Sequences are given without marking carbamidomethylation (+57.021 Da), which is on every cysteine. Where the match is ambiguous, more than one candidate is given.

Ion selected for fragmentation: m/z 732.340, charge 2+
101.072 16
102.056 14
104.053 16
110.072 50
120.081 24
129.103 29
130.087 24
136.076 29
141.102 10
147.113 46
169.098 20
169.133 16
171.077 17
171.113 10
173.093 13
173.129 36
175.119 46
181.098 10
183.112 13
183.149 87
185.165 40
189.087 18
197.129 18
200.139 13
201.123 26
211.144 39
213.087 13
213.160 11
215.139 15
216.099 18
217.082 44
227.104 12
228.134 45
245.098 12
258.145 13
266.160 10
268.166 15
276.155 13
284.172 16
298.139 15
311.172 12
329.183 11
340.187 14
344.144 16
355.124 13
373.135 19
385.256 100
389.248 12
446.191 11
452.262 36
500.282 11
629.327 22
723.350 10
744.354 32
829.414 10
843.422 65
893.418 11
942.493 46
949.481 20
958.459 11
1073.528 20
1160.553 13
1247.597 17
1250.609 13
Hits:
  TDSSMVVDEDPLR	99%
Modified residues: none
Calculated monoisotopic mass: 1462.6610 Da
Matched intensity: 34%
Bond coverage: 10 of 12
Protein: Mitochondrial fission factor (mff-2, P91344)
Location: 98-110
Neutral mass: 1462.665 Da
Fragment matches:
102.056,imm(E)
104.053,imm(M)
175.119,y1
189.087,a2
217.082,b2
344.144,internal-VDE
373.135,b4-H2O
385.256,y3
500.282,y4
629.327,y5
744.354,y6
843.422,y7
942.493,y8
1073.528,y9
1160.553,y10
1247.597,y11

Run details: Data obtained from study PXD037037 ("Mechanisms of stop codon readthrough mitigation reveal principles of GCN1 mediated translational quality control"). Species in the dataset: Caenorhabditis elegans and Homo sapiens. The digestion used trypsin. The instrument was Q Exactive HF, and the fragmentation method was HCD.